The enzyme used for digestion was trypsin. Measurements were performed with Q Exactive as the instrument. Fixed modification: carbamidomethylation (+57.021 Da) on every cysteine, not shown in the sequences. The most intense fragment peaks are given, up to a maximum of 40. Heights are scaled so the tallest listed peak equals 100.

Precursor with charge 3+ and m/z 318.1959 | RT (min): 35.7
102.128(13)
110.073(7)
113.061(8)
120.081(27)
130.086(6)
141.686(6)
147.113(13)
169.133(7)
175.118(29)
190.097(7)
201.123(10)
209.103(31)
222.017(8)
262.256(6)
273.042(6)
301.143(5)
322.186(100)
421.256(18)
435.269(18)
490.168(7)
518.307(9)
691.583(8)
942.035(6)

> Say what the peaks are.
- 110.07: immonium H
- 120.08: immonium F
- 175.12: y1+
- 209.10: b2+
- 322.19: b3+
- 421.26: y3+
- 435.27: b4+
- 518.31: y4+

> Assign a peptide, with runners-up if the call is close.
AHLLPVFR, probability 99%

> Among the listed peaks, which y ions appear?
y1, y3 and y4.

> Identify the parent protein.
Putative diacyglycerol O-acyltransferase Rv3087 (Rv3087, P9WKB1), residues 51 to 58.